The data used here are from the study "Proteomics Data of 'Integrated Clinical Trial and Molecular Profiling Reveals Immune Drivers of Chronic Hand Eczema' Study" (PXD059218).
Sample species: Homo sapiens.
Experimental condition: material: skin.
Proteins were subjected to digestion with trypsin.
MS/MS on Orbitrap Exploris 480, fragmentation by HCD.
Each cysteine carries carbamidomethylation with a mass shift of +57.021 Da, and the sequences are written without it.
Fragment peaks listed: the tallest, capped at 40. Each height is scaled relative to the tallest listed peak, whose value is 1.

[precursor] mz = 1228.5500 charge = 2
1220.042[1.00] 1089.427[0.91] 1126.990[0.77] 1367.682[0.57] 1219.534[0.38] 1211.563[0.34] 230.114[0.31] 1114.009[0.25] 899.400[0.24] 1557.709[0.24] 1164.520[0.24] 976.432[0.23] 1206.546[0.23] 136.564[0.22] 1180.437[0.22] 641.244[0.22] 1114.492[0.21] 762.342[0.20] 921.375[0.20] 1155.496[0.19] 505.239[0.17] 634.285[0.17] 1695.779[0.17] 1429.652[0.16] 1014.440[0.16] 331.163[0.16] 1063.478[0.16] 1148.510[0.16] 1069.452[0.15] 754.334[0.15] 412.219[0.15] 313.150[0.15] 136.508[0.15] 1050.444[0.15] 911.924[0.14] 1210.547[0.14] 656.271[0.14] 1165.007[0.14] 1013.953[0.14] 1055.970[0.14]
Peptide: TQTVCNFTDGALVQHQEWDGK with a sodium ion in place of a proton (+21.982 Da) (unlocalised) [90%]
Measured neutral mass: 2455.085 Da
Assignments:
m/z 230.114: b2
m/z 313.150: b3-H2O
m/z 331.163: b3
m/z 412.219: b4-H2O
m/z 505.239: y4
m/z 634.285: y5
m/z 762.342: y6
m/z 899.400: y7
m/z 911.924: b16^2
m/z 976.432: b17^2
m/z 1013.953: y17^2
m/z 1063.478: y18^2
m/z 1069.452: b18^2
m/z 1089.427: b9
m/z 1114.009: y19^2
m/z 1126.990: b19^2
m/z 1155.496: b20^2
m/z 1219.534: parent-H2O^2
m/z 1220.042: parent-NH3^2
m/z 1367.682: y12
m/z 1429.652: b13
m/z 1557.709: b14